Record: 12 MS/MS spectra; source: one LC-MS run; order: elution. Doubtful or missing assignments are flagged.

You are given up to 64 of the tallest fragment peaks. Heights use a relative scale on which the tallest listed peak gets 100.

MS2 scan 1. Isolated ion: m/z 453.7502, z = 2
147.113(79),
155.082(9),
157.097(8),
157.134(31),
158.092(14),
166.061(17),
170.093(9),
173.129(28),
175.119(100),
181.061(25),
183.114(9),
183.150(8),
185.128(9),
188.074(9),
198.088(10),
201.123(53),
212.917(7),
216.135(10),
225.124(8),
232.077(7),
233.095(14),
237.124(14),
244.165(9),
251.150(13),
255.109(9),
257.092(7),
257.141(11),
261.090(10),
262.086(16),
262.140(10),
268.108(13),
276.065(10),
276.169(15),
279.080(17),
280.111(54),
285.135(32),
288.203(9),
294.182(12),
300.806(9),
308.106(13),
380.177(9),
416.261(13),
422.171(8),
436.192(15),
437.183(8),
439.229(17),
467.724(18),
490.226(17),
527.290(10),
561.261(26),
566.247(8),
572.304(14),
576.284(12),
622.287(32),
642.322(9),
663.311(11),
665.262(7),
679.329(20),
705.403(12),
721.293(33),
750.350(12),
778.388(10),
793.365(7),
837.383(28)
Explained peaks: 147.11 -> y1 +K; 566.25 -> y5; 679.33 -> y6 +I; 778.39 -> y7 +V; 251.15 -> b4(2+); 201.12 -> y2-NH3
Peptide call: KVIC[+57.0215]MGAK, 99%
Modifications: carbamidomethylation on C4
Elemental formula: C38H71N11O10S2
Cleavages seen: 5 of 7
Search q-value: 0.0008
Measured neutral mass: 905.486 Da
Stretches of unproven order: M5-A7

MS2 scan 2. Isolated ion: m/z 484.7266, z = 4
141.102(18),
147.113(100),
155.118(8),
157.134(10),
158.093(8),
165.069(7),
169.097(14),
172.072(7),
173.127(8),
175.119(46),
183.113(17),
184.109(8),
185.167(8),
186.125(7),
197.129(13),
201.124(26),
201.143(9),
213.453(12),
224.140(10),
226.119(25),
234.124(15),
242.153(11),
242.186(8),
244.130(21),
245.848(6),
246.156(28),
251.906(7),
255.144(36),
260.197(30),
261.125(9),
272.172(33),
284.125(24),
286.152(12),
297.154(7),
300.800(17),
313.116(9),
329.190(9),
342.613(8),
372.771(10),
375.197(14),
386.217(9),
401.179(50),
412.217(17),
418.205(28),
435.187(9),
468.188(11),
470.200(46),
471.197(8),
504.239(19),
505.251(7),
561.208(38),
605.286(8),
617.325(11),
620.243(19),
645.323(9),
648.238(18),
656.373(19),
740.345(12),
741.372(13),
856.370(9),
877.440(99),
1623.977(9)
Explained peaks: 175.12 -> y1 +R; 246.16 -> y2 +A; 375.20 -> y3 +E; 504.24 -> y4 +E; 617.33 -> y5 +I; 877.44 -> y7 +PY; 286.15 -> b2 +RE; 401.18 -> b3 +D; 561.21 -> b4 +C[+57.0215]; 648.24 -> b5 +S; 158.09 -> y1-NH3; 620.24 -> a5; 284.13 -> internal PAD; 412.22 -> internal PADK
Peptide call: REDC[+57.0215]SPADKPYIEEAR, 99%
Modifications: carbamidomethylation on C4
Elemental formula: C80H126N24O30S
Cleavages seen: 10 of 15
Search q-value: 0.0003
Measured neutral mass: 1934.877 Da
Stretches of unproven order: R1-E2, P6-K9, P10-Y11

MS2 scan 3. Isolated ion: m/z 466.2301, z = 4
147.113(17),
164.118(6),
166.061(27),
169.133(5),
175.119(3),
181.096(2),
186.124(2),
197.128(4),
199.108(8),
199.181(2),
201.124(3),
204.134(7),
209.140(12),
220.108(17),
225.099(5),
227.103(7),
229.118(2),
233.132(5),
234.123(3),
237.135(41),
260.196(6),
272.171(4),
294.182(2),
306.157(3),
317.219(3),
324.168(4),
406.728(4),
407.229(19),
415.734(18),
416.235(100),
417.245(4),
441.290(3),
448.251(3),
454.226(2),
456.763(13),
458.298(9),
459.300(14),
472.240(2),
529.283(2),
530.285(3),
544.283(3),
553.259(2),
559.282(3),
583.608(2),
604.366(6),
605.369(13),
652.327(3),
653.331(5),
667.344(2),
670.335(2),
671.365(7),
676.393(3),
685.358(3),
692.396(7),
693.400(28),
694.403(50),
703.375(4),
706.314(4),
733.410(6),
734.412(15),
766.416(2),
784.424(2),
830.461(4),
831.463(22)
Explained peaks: 175.12 -> y1 +R; 583.61 -> y15(3+)
Peptide call: IGELHAC[+57.0215]IEAAHQEQR, 60%
Measured neutral mass: 1860.891 Da
Looks chimeric with: VHSFPTLK (2+), giving 147.11 -> y1; 237.14 -> b2; 260.20 -> y2; 324.17 -> b3; 458.30 -> y4; 605.37 -> y5; 692.40 -> y6

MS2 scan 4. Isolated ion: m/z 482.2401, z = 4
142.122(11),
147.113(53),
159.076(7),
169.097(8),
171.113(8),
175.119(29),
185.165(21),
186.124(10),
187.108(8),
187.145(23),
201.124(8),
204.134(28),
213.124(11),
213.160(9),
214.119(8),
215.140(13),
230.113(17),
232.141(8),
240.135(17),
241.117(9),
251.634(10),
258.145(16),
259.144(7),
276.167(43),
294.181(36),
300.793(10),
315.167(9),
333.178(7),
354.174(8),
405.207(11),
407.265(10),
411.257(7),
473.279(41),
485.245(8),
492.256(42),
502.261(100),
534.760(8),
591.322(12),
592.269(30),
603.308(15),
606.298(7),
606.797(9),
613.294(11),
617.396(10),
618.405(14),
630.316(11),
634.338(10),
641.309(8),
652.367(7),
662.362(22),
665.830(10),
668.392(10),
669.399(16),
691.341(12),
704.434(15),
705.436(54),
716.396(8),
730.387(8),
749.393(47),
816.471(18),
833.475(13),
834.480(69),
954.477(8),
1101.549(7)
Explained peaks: 175.12 -> y1 +R; 276.17 -> y2 +T; 405.21 -> y3 +E; 502.26 -> y4 +P; 251.63 -> y4(2+); 630.32 -> y5 +Q; 641.31 -> b5; 534.76 -> b9(2+); 592.27 -> b10(2+) +D; 259.14 -> y2-NH3; 485.25 -> y4-NH3; 613.29 -> y5-NH3
Peptide call: M[+15.9949]KDLHLGEQDLQPETR, 99%
Modifications: oxidation on M1
Elemental formula: C80H132N24O29S
Cleavages seen: 8 of 15
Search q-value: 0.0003
Measured neutral mass: 1924.931 Da
Stretches of unproven order: M1-H5, L6-Q9
Looks chimeric with: KESPLLFK (2+), giving 147.11 -> y1; 258.15 -> b2; 294.18 -> y2; 407.27 -> y3; 668.39 -> b6; 704.43 -> y6; 833.48 -> y7

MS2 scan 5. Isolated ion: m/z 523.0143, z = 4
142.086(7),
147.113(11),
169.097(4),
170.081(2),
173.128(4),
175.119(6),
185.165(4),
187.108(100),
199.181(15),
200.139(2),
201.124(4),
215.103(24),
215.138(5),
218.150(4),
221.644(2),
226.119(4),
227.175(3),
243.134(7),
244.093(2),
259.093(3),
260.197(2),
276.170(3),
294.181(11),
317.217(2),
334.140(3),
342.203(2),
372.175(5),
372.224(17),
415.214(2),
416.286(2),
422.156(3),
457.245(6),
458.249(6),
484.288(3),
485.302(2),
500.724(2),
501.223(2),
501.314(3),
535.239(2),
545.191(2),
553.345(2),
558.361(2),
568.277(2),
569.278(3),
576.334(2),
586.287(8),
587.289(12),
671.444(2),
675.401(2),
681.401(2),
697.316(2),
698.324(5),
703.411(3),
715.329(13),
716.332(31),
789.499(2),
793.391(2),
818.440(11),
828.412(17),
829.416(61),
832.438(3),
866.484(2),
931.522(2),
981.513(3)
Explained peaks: 147.11 -> y1 +K; 218.15 -> y2 +A; 317.22 -> y3 +V; 416.29 -> y4 +V; 553.35 -> y5 +H; 681.40 -> y6 +Q; 866.48 -> y8 +NA; 981.51 -> y9 +D; 276.17 -> b2 +FK; 200.14 -> y2-H2O; 201.12 -> y2-NH3; 372.18 -> b6-H2O(2+)
Peptide call: FKPPMC[+57.0215]FSLDNAQHVVAK, 90%
Modifications: carbamidomethylation on C6
Elemental formula: C94H145N25O25S2
Cleavages seen: 9 of 17
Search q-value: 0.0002
Measured neutral mass: 2088.028 Da
Stretches of unproven order: F1-K2, P3-L9, N11-A12
Looks chimeric with: DVIEEYFK (2+), giving 215.10 -> b2; 294.18 -> y2; 457.25 -> y3; 586.29 -> y4; 715.33 -> y5; 828.41 -> y6

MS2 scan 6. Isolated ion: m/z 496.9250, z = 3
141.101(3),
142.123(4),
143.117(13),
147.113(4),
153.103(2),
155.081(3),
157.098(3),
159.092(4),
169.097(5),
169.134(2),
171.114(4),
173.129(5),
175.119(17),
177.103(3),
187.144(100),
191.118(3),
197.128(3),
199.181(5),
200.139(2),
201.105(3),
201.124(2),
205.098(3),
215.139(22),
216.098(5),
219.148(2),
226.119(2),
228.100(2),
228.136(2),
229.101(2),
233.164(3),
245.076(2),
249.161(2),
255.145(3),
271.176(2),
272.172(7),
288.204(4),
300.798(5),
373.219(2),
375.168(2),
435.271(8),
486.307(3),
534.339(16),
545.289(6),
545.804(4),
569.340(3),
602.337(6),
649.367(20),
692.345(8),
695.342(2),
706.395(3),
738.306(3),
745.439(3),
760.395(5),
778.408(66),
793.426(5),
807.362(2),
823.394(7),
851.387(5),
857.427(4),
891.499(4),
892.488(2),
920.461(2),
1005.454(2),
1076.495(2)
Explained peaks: 175.12 -> y1 +R; 272.17 -> y2 +P; 373.22 -> y3 +T; 486.31 -> y4 +L; 857.43 -> y7 +SHM[+15.9949]; 695.34 -> y12(2+); 157.10 -> b2 +VG; 255.15 -> y2-NH3; 569.34 -> y5-CH4SO; 706.40 -> y6-CH4SO
Peptide call: VGFTNISHM[+15.9949]LTPR, 90%
Modifications: oxidation on M9
Elemental formula: C65H105N19O19S
Cleavages seen: 7 of 12
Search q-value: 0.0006
Measured neutral mass: 1487.753 Da
Stretches of unproven order: F3-I6, S7-M9
Looks chimeric with: TLEDVFLR (2+), giving 215.14 -> b2; 288.20 -> y2; 435.27 -> y3; 534.34 -> y4; 649.37 -> y5; 778.41 -> y6; 891.50 -> y7

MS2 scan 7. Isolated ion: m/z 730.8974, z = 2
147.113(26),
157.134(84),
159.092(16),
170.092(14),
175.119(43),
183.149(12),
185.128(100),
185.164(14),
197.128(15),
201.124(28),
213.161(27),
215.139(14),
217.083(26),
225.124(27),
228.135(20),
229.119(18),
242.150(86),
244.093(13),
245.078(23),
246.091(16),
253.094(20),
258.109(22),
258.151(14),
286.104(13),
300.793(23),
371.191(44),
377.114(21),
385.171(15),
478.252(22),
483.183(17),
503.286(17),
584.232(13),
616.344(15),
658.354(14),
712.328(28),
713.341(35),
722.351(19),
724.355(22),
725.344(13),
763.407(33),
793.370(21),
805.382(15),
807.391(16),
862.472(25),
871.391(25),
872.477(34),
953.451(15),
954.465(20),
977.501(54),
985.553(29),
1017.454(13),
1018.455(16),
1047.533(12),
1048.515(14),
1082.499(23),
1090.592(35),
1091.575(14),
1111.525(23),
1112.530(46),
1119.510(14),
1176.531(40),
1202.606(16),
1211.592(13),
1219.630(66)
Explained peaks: 147.11 -> y1 +K; 616.34 -> y5; 763.41 -> y6 +F; 862.47 -> y7 +V; 977.50 -> y8 +D; 1090.59 -> y9 +I; 1219.63 -> y10 +E; 242.15 -> b2 +LQ; 371.19 -> b3 +E; 1202.61 -> y10-NH3; 225.12 -> b2-NH3
Peptide call: LQEIDVFNNQLK, 90%
Modifications: none
Elemental formula: C65H105N17O21
Cleavages seen: 7 of 11
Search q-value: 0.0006
Measured neutral mass: 1459.780 Da
Stretches of unproven order: L1-Q2, N8-L11

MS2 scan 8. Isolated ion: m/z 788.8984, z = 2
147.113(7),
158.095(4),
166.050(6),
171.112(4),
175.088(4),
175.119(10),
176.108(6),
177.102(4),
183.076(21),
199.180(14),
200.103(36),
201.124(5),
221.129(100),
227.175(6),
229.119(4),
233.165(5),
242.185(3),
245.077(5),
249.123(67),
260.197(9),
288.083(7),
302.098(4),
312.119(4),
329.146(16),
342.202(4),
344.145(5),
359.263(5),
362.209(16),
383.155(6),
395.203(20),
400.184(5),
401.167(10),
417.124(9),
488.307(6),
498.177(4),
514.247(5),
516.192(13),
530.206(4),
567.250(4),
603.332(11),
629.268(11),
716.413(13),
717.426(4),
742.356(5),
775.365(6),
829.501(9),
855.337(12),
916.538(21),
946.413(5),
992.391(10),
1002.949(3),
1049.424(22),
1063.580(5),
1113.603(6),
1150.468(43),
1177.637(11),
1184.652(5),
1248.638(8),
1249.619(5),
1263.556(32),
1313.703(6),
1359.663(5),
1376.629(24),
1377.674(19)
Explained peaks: 147.11 -> y1 +K; 260.20 -> y2 +L; 359.26 -> y3 +V; 488.31 -> y4 +E; 603.33 -> y5 +D; 716.41 -> y6 +L; 829.50 -> y7 +L; 916.54 -> y8 +S; 1063.58 -> y9 +M[+15.9949]; 1248.64 -> y11 +AN; 1377.67 -> y12 +E; 200.10 -> b2 +AQ; 329.15 -> b3 +E; 400.18 -> b4 +A; 242.19 -> y2-H2O; 1184.65 -> y11-CH4SO; 1359.66 -> y12-H2O; 183.08 -> b2-NH3; 312.12 -> b3-NH3; 383.16 -> b4-NH3; 342.20 -> internal LLD; 344.15 -> internal DEV
Peptide call: AQEANM[+15.9949]SLLDEVLK, 99%
Modifications: oxidation on M6
Elemental formula: C66H113N17O25S
Cleavages seen: 12 of 13
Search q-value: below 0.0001
Measured neutral mass: 1575.782 Da
Stretches of unproven order: A1-Q2

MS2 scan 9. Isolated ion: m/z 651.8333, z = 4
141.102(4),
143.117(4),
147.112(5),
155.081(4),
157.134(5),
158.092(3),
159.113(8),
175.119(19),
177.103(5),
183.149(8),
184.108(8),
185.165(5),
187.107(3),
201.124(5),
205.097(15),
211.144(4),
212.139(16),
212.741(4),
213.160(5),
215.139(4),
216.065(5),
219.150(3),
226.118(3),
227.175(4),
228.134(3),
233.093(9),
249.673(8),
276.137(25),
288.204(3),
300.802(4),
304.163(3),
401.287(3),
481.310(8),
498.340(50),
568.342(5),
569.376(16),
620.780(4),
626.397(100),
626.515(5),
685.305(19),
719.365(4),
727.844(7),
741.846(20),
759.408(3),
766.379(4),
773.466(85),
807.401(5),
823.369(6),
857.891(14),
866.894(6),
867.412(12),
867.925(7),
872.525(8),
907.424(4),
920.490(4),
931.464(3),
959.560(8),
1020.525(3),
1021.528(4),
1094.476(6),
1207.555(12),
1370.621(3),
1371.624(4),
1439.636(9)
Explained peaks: 175.12 -> y1 +R; 288.20 -> y2 +L; 401.29 -> y3 +I; 498.34 -> y4 +P; 249.67 -> y4(2+); 569.38 -> y5 +A; 626.40 -> y6 +G; 773.47 -> y7 +F; 872.53 -> y8 +V; 959.56 -> y9 +S; 276.14 -> b2 +M[+15.9949]K; 759.41 -> b7; 931.46 -> b9 +GD; 620.78 -> b12(2+) +HGD; 685.31 -> b13(2+) +E; 741.85 -> b14(2+) +I; 823.37 -> b15(2+) +Y; 866.89 -> b16(2+) +S; 158.09 -> y1-NH3; 481.31 -> y4-NH3; 212.14 -> b2-CH4SO; 857.89 -> b16-H2O(2+); 907.42 -> b17-H2O(2+); 159.11 -> internal SV-CO; 177.10 -> internal FG-CO; 183.15 -> internal PI-CO; 187.11 -> internal SV; 201.12 -> internal TV; 205.10 -> internal FG; 211.14 -> internal PI; 226.12 -> internal GAP; 227.18 -> internal IL; 304.16 -> internal VFG
Peptide call: M[+15.9949]KPSTVVGDHGDEIYSVFGAPILR, 99%
Modifications: oxidation on M1
Elemental formula: C116H182N30O36S
Cleavages seen: 15 of 23
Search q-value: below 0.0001
Measured neutral mass: 2603.304 Da
Stretches of unproven order: M1-K2, P3-V7, G8-D9, H10-D12

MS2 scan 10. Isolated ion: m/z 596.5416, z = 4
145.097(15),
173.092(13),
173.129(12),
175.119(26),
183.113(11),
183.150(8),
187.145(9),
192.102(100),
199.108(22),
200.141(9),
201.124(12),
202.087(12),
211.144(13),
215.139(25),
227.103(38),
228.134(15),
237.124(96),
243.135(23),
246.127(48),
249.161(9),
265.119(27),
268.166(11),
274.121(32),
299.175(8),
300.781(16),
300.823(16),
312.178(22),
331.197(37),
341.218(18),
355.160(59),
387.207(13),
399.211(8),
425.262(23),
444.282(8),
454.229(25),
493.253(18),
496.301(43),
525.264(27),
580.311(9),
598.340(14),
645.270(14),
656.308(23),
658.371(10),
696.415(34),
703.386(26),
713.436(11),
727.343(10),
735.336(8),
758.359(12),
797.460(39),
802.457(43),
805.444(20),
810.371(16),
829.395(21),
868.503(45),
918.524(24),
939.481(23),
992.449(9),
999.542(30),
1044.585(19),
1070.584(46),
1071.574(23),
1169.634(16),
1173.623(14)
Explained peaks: 175.12 -> y1 +R; 399.21 -> y3 +HS; 645.27 -> y5 +MD; 758.36 -> y6 +I; 829.40 -> y7 +A; 992.45 -> y8 +Y; 173.09 -> b2 +AT; 268.17 -> b3-H2O; 145.10 -> a2
Peptide call: ATLYALSHAVNSYYAIMDHSR, 90%
Modifications: none
Elemental formula: C106H159N29O32S
Cleavages seen: 7 of 20
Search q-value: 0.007
Measured neutral mass: 2382.137 Da
Stretches of unproven order: A1-T2, L3-Y13, M17-D18, H19-S20
Looks chimeric with: YTPEQVAMATVTALHR (3+), giving 265.12 -> b2; 312.18 -> y2; 425.26 -> y3; 496.30 -> y4; 696.42 -> y6; 797.46 -> y7; 999.54 -> y9; 1169.63 -> y11

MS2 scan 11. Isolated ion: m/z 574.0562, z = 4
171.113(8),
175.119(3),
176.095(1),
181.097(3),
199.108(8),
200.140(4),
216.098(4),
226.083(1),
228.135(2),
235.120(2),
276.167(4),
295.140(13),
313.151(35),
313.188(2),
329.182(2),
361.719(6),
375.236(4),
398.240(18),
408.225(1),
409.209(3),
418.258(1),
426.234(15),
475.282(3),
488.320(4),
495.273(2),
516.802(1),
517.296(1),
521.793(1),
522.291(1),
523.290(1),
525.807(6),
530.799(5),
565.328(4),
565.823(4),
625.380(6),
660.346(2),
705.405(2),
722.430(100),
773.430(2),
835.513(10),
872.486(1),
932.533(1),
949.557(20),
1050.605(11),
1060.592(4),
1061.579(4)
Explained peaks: 495.27 -> y5
Peptide call: FHSVPAFVLASDLTVDVPGHGK, 60%
Measured neutral mass: 2292.196 Da

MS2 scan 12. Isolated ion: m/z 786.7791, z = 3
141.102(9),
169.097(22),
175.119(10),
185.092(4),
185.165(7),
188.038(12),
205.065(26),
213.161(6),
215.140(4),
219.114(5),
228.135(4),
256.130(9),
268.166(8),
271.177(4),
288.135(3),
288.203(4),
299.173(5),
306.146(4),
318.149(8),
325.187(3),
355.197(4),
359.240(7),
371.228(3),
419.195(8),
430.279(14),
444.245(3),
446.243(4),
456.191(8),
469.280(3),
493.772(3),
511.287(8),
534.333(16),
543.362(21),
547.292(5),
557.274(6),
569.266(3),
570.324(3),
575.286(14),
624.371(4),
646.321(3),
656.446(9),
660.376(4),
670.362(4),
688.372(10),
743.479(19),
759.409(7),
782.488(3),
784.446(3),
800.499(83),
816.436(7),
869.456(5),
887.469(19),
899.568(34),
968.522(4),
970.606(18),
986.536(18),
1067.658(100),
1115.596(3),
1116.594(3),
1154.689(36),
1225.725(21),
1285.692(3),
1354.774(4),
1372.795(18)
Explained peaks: 175.12 -> y1 +R; 288.20 -> y2 +I; 359.24 -> y3 +A; 430.28 -> y4 +A; 543.36 -> y5 +L; 656.45 -> y6 +I; 743.48 -> y7 +S; 800.50 -> y8 +G; 899.57 -> y9 +V; 970.61 -> y10 +A; 1067.66 -> y11 +P; 534.33 -> y11(2+); 1154.69 -> y12 +S; 1225.73 -> y13 +A; 1372.80 -> y14 +F; 205.07 -> b2 +GM[+15.9949]; 318.15 -> b3 +L; 419.20 -> b4 +T; 575.29 -> b6 +GV; 688.37 -> b7 +I; 759.41 -> b8 +A; 816.44 -> b9 +G; 887.47 -> b10 +A; 986.54 -> b11 +V; 271.18 -> y2-NH3; 782.49 -> y8-H2O; 1354.77 -> y14-H2O; 355.20 -> b4-CH4SO; 511.29 -> b6-CH4SO; 557.27 -> b6-H2O; 624.37 -> b7-CH4SO; 670.36 -> b7-H2O; 869.46 -> b10-H2O; 968.52 -> b11-H2O; 1115.60 -> b12-H2O; 547.29 -> a6; 660.38 -> a7; 141.10 -> internal PA-CO; 169.10 -> internal PA; 185.09 -> internal SP; 185.17 -> internal VI-CO; 213.16 -> internal VI; 215.14 -> internal LT; 219.11 -> internal FA; 228.14 -> internal GAV; 256.13 -> internal ASP; 268.17 -> internal PAV; 288.14 -> internal FAS-H2O; 299.17 -> internal AGAV; 306.15 -> internal FAS; 325.19 -> internal PAVG; 371.23 -> internal LTGV; 1116.59 -> b12-H2O 13C
Peptide call: GM[+15.9949]LTGVIAGAVFASPAVGSILAAIR, 99%
Modifications: oxidation on M2
Elemental formula: C106H180N28O30S
Cleavages seen: 22 of 24
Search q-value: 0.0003
Measured neutral mass: 2357.315 Da
Stretches of unproven order: G1-M2, G5-V6

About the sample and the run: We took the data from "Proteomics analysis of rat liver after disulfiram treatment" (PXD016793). The sample material stems from Rattus norvegicus. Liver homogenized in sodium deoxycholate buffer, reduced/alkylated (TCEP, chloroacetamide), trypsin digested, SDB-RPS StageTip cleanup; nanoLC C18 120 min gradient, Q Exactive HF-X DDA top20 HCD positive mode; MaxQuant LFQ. Sample conditions: strain: Sprague-Dawley; material: liver; treatment: none (standard diet alone); dose: 0 mg/kg body weight; medium: standard diet; time: 12 weeks. For digestion, trypsin was used. The fragmentation method was HCD.